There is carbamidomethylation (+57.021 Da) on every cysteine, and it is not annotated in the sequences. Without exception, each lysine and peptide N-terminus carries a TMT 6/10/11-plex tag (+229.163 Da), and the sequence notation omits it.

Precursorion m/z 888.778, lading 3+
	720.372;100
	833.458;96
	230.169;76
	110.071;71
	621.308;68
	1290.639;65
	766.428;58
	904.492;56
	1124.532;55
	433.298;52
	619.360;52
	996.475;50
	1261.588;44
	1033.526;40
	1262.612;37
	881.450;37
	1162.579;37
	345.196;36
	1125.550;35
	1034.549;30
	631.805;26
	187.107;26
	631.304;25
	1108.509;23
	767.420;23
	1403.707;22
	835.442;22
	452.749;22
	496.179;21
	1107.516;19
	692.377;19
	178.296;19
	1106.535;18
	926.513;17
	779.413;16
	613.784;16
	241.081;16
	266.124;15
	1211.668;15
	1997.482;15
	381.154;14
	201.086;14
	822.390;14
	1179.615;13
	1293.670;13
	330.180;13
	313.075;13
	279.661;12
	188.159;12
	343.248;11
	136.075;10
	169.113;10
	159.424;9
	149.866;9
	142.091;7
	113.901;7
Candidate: DFEVIAEEQIHQDDFGEGK
Conf.: high
Other candidates: none
Mods: only the fixed ones | Calculated mass: 2663.3121 Da | Share of listed intensity explained: 71% | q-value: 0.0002 | Observed mass: 2663.312 Da | Residues the ladder does not order: F2-E3, G16-E17, G18-K19
Peak assignments: H immonium at 110.071 | internal-AE at 201.086 | tag ion at 230.169 | internal-HQ at 266.124 | b(1) at 345.196 | internal-HQD at 381.154 | y(2) at 433.298 | internal-HQDD at 496.179 | y(4) at 619.360 | b(3) at 621.308 | y(9)++ at 631.304 | y(9)++ M+1 at 631.805 | a(4) at 692.377 | b(4) at 720.372 | y(5) at 766.428 | b(5) at 833.458 | y(6) at 881.450 | b(6) at 904.492 | y(7) at 996.475 | b(7) at 1033.526 | y(8)-H2O at 1106.535 | y(8)-NH3 at 1107.516 | y(8) at 1124.532 | b(8) at 1162.579 | y(9) at 1261.588 | b(9) at 1290.639 | b(10) at 1403.707

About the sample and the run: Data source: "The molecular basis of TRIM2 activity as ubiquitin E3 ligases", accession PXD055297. The study covers Homo sapiens and Mus musculus. Conditions of this sample: method: TMT isobaric labelling, high pH reversed-phase fractionation, nanoLC-MS/MS DDA; fraction: fraction 7. The protease used was trypsin. Fragmentation technique: HCD.